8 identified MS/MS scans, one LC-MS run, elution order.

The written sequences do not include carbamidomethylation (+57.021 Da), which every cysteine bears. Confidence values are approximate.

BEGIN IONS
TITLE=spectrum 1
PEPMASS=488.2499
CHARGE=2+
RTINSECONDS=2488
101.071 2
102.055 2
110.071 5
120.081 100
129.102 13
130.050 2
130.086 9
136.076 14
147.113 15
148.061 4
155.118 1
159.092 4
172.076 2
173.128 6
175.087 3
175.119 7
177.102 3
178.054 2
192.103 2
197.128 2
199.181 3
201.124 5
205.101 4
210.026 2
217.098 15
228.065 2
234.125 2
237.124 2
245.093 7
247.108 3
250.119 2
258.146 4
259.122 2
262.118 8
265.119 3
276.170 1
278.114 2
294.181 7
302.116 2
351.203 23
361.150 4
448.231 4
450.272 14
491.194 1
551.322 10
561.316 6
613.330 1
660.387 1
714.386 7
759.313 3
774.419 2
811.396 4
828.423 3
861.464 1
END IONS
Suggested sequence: FNYTVGFK
Est. probability: 0.99
Modified residues: none
Elemental formula: C48H66N10O12
Bonds covered: 7 of 7
Peak identities: immonium F (120.08), y3 (351.20), y1 (147.11), immonium Y (136.08), y4 (450.27), y1-H2O (129.10), y5 (551.32), y1-NH3 (130.09), b2 (262.12), y6 (714.39), y2 (294.18), b2-NH3 (245.09), int TV-CO (173.13), int TV (201.12), y7-NH3 (811.40), int TVG (258.15), int YT (265.12), y7 (828.42), int YT-H2O (247.11), int NY (278.11), a2 (234.13), int NY-CO (250.12), int YT-CO (237.12), y2-H2O (276.17)

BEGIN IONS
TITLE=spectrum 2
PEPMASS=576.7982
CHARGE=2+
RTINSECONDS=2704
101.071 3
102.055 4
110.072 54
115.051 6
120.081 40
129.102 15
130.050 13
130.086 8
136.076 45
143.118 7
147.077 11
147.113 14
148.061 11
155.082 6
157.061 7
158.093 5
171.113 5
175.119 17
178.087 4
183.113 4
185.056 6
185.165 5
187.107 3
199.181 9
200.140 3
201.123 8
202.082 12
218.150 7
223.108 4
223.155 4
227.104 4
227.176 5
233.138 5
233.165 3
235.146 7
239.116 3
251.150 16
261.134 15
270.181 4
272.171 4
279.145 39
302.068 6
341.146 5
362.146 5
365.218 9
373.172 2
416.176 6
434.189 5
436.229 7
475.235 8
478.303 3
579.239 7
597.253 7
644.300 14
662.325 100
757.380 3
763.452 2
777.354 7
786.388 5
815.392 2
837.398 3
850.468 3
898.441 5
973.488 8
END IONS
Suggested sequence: SNTSGLDIFAK
Est. probability: 0.90
Modified residues: none
Elemental formula: C50H81N13O18
Bonds covered: 6 of 10
Peak identities: immonium F (120.08), y1-H2O (129.10), y1 (147.11), b2 (202.08), y3 (365.22), y1-NH3 (130.09), y2-NH3 (201.12), y2 (218.15), b2-NH3 (185.06), y2-H2O (200.14), y4 (478.30), y8 (850.47)

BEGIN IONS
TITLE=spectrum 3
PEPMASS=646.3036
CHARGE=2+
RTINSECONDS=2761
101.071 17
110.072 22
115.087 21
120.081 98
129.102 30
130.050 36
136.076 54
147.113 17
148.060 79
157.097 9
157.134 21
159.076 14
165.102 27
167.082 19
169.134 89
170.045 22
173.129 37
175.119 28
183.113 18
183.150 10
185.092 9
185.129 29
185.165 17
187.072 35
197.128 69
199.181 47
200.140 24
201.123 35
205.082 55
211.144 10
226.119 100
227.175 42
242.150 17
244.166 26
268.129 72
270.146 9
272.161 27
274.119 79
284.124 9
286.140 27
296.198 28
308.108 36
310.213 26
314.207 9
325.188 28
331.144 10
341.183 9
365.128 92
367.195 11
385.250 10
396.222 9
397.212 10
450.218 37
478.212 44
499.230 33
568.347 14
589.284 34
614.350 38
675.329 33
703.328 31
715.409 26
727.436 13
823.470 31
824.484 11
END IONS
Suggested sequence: FCGLPQPSTVGE
Est. probability: 0.99
Modified residues: only the fixed ones
Elemental formula: C56H86N14O19S
Bonds covered: 6 of 11
Peak identities: immonium F (120.08), b3 (365.13), y1 (148.06), y2 (205.08), b4 (478.21), a4 (450.22), y1-H2O (130.05), b2 (308.11), y2-H2O (187.07), y6 (589.28), a6 (675.33), b6 (703.33), y3-H2O (286.14), immonium Q (101.07), int CGL (331.14), int GLPQ (396.22)

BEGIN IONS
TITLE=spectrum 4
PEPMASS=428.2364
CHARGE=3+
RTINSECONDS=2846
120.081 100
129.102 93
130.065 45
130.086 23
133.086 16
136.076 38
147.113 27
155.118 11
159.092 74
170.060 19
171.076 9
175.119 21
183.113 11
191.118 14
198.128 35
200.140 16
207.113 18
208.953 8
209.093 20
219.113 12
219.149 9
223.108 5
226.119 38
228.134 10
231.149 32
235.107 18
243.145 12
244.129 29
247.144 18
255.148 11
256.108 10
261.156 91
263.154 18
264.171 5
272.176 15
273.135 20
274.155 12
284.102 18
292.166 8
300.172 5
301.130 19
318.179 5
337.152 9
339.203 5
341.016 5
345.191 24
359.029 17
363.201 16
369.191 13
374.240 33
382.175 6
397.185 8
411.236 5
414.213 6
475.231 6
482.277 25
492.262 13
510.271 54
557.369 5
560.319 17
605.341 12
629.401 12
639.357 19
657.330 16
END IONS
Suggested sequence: KYAFVNWINK
Est. probability: 0.99
Modified residues: none
Elemental formula: C63H91N15O14
Bonds covered: 7 of 9
Peak identities: immonium F (120.08), y1-H2O (129.10), y2 (261.16), immonium W (159.09), b4 (510.27), immonium Y (136.08), y3 (374.24), y2-NH3 (244.13), y1 (147.11), a4 (482.28), b3-H2O (345.19), y1-NH3 (130.09), int NW-CO (273.14), int NW (301.13), int FV (247.14), int YA-CO (207.11), int YA (235.11), y4 (560.32), int IN-CO (200.14), b3 (363.20), y5-NH3 (657.33), int WI-CO (272.18), int AF-CO (191.12), b4-H2O (492.26), b2-H2O (274.16), y2-H2O (243.15), int AF (219.11), int IN (228.13), int FV-CO (219.15), b2 (292.17), int YAF (382.18), int NWI (414.21), a2 (264.17), int AFV (318.18), int WI (300.17)

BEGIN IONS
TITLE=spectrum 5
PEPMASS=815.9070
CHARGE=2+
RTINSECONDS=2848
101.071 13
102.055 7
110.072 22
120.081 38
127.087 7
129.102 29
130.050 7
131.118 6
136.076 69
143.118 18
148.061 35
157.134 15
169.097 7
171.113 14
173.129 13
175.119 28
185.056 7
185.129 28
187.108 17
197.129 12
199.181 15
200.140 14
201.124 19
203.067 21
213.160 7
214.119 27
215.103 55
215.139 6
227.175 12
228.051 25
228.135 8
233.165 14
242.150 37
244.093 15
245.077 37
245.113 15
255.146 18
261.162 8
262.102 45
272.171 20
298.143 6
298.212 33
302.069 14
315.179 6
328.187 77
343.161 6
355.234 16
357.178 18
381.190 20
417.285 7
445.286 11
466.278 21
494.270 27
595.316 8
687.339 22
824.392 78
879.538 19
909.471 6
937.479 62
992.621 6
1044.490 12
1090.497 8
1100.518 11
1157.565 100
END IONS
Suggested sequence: VGSHITGGDIYGIVNE
Est. probability: 0.99
Modified residues: none
Elemental formula: C71H111N19O25
Bonds covered: 9 of 15
Peak identities: b12 (1157.57), b9 (824.39), immonium Y (136.08), b10 (937.48), y2 (262.10), y2-NH3 (245.08), y1 (148.06), a2 (129.10), b5 (494.27), int VN (214.12), immonium H (110.07), a5 (466.28), b4 (381.19), int GI-CO (143.12), y2-H2O (244.09), int GI (171.11), int IT-H2O (197.13), b11 (1100.52), b6 (595.32), y1-H2O (130.05), immonium E (102.06), int IV (213.16), int IT (215.14), y3-H2O (343.16)

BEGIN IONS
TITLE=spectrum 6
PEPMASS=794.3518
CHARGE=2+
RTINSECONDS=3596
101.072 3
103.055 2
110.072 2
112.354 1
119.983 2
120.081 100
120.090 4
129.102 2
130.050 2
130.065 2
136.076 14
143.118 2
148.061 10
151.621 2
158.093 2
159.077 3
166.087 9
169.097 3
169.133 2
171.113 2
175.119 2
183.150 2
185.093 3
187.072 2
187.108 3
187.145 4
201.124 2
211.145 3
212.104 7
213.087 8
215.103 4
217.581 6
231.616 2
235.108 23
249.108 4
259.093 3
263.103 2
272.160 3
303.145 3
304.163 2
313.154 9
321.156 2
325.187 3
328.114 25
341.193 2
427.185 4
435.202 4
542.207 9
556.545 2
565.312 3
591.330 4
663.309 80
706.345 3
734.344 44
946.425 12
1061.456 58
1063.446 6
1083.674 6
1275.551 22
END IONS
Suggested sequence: YRDLDAPDDVDFF
Est. probability: 0.99
Modified residues: none
Elemental formula: C72H98N16O25
Bonds covered: 7 of 12
Peak identities: immonium F (120.08), b5 (663.31), b9 (1061.46), b6 (734.34), int PDD (328.11), int DF-CO (235.11), b11 (1275.55), immonium Y (136.08), b8 (946.43), y1 (166.09), y2 (313.15), int PDDVD (542.21), int PD (213.09), int PDDV (427.19), b3 (435.20), int DV (215.10), int DV-CO (187.11), b2-NH3 (303.15), int DA-CO (159.08), int AP (169.10), int PD-CO (185.09), int DA (187.07), int DF (263.10)

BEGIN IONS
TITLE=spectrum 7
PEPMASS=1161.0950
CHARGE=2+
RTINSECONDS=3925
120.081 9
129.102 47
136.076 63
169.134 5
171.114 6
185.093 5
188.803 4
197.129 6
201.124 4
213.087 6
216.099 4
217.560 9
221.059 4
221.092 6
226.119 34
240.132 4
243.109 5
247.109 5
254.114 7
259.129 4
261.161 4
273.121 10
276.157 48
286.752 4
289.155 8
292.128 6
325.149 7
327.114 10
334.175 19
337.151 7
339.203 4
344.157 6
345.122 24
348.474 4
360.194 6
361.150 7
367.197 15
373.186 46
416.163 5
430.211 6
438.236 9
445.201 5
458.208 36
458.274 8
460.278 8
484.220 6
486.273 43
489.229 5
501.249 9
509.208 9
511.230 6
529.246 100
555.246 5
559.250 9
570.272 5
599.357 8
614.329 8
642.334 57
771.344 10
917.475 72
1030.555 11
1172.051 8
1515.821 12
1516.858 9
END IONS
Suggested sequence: LGYAGNTEPQFIIPSCIAIKE
Est. probability: 0.90
Modified residues: only the fixed ones
Elemental formula: C105H165N25O32S
Bonds covered: 7 of 20
Peak identities: int PSCIA (529.25), y8 (917.48), immonium Y (136.08), y2 (276.16), int PQF (373.19), int PQFI (486.27), int IPSC (458.21), int PSC (345.12), b3 (334.18), y13 (1515.82), y9 (1030.56), int GNT (273.12), int PSC-H2O (327.11), b6-NH3 (559.25), immonium F (120.08), y4 (460.28), int PQFII (599.36), int AGNT (344.16), b2 (171.11), int GYA (292.13), int AGN (243.11), y2-NH3 (259.13)

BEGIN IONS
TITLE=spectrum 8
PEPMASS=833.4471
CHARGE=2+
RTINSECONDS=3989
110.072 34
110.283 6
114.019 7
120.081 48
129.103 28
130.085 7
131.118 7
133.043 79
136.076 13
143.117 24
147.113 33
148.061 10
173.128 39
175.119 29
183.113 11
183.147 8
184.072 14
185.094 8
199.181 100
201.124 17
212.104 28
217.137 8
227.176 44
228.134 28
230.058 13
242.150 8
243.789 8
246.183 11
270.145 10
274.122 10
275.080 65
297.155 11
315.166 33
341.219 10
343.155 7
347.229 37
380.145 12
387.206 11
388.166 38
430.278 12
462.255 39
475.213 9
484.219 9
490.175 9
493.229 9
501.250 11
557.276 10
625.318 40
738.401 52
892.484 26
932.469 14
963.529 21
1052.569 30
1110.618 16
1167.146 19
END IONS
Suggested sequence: LLCNLNSILYDTVK
Est. probability: 0.99
Modified residues: only the fixed ones
Elemental formula: C74H124N18O23S
Bonds covered: 10 of 13
Peak identities: a2 (199.18), immonium C(cam) (133.04), y6 (738.40), b2 (227.18), y5 (625.32), y4 (462.26), int LCN (388.17), y3 (347.23), y1 (147.11), int LNS (315.17), y9 (1052.57), y1-H2O (129.10), immonium Y (136.08), int YDT (380.15), int LNS-H2O (297.16), y2 (246.18), b3 (387.21), b4 (501.25), int LYDT (493.23), b4-NH3 (484.22), y1-NH3 (130.09)

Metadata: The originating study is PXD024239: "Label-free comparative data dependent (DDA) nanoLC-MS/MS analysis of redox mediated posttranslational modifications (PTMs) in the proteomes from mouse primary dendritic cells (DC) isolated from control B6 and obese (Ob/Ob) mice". The sample was obtained from Mus musculus. The study asks whether obesity and type 2 diabetes-like metabolic conditions increase glycation, glycoxidation and carbonylation of proteins in antigen presenting cells. Dendritic cells were isolated from leptin-deficient Ob/Ob mice and age-matched C57BL/6 controls in biological triplicates, and label-free bottom-up proteomics mapped redox-mediated post-translational modifications. Digestion enzyme: trypsin. The instrument was Q Exactive HF.